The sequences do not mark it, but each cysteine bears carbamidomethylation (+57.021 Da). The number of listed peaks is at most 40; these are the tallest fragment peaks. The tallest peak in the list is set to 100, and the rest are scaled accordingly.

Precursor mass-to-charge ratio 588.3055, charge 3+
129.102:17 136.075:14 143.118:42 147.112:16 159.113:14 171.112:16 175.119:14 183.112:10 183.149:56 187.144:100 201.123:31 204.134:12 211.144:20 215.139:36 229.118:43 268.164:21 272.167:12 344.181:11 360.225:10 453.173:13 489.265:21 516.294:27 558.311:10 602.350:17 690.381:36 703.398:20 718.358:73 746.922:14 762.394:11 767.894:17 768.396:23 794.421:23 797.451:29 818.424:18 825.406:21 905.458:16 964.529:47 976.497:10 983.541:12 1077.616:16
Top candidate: IDVPAFDWPIAPFPR + a sodium ion in place of a proton (+21.982 Da) (site open)
Confidence: 0.90
Protein match: (S)-3-amino-2-methylpropionate transaminase (A0A7M7LMN5) | Location: 227-241 | Observed mass: 1761.895 Da
Peak labels:
| m/z | ion |
|---|---|
| 175.119 | y(1) |
| 201.123 | a(2) |
| 229.118 | b(2) |
| 268.164 | int. VPA |
| 272.167 | y(2) |
| 453.173 | int. PAFD[+21.9819] |
| 516.294 | y(4) |
| 718.358 | y(12)^2 |
| 767.894 | y(13)^2 |
| 768.396 | y(13)^2 M+1 |
| 825.406 | y(14)^2 |
| 983.541 | y(8) |

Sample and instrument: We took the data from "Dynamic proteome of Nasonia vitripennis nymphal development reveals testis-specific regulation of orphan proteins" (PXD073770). The sample is from Nasonia vitripennis. The enzyme used for digestion was trypsin. Recorded on Q Exactive HF.